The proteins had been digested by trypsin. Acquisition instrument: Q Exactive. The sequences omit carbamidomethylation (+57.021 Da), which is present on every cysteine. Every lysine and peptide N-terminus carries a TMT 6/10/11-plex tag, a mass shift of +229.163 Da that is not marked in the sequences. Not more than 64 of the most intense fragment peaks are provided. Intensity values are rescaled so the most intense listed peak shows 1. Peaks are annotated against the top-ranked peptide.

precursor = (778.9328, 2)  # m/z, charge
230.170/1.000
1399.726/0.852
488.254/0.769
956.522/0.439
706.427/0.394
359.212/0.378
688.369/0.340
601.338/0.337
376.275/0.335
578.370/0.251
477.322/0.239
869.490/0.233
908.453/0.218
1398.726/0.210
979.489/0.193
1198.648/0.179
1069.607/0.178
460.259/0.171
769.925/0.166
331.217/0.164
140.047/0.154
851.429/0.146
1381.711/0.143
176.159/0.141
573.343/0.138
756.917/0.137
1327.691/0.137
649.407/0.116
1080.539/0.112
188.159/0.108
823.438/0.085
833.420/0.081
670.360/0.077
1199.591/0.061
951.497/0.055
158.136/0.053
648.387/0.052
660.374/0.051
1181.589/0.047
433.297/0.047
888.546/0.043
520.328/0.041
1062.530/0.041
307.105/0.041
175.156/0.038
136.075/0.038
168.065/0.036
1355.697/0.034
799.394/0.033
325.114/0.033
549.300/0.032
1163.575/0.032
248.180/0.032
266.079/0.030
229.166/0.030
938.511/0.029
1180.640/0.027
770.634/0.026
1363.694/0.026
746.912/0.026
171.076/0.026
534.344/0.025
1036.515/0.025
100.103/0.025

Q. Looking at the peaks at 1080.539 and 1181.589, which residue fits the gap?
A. Observed 101.050, residue mass 101.048, matched to threonine (T).

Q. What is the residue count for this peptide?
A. 10 amino acid residues.

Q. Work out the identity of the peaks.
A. 136.075 (immonium Y) | 230.170 (whole tag) | 331.217 (a1) | 359.212 (b1) | 376.275 (y1) | 460.259 (a2) | 477.322 (y2) | 488.254 (b2) | 573.343 (a3) | 578.370 (y3) | 601.338 (b3) | 649.407 (y4) | 660.374 (a4) | 670.360 (b4-H2O) | 688.369 (b4) | 706.427 (y5) | 769.925 (prec-H2O^2) | 823.438 (a5) | 833.420 (b5-H2O) | 851.429 (b5) | 869.490 (y6) | 908.453 (b6) | 938.511 (y7-H2O) | 951.497 (a7) | 956.522 (y7) | 979.489 (b7) | 1062.530 (b8-H2O) | 1069.607 (y8) | 1080.539 (b8) | 1163.575 (b9-H2O) | 1180.640 (y9-H2O) | 1181.589 (b9) | 1198.648 (y9)

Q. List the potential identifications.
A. EEISYGATTK (99%)